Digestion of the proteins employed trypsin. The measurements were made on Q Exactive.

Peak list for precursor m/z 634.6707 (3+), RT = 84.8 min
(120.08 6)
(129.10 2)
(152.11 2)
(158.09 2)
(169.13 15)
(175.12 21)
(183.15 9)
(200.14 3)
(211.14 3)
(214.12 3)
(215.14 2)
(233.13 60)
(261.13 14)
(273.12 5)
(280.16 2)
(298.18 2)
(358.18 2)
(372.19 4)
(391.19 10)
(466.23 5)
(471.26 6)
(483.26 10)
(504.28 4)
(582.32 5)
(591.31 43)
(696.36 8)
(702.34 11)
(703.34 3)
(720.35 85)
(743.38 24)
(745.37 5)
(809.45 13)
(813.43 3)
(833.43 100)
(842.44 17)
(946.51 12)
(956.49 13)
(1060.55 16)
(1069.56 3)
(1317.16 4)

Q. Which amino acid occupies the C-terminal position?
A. R (arginine).

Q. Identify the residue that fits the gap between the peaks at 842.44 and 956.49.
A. Gap of 114.05 observed, consistent with residue mass 114.04 for asparagine (N).

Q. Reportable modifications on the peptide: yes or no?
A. Yes. Modification(s): oxidation on M1.

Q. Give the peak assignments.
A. y1-17 (158.09) | y1 (175.12) | internal-IP-28 (183.15) | internal-IP (211.14) | internal-NV (214.12) | internal-LT (215.14) | a2 (233.13) | b2 (261.13) | y2-17 (273.12) | internal-PIS-18 (280.16) | internal-PIS (298.18) | b3 (358.18) | y3 (391.19) | b4 (471.26) | internal-PISAN (483.26) | y4 (504.28) | internal-PISANV (582.32) | y5 (591.31) | y6-18 (702.34) | y6 (720.35) | b7 (743.38) | y7 (833.43) | b8 (842.44) | y8 (946.51) | b9 (956.49) | y9 (1060.55) | b10 (1069.56)

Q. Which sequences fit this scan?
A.
1. M(ox)IPISANVNIIESLTDR (99%)

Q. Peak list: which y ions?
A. y1, y3, y4, y5, y6, y7, y8 and y9.

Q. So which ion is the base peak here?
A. m/z 833.43 = y7; the last 7 residues (IESLTDR), charge 1+.

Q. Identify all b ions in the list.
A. b2, b3, b4, b7, b8, b9 and b10.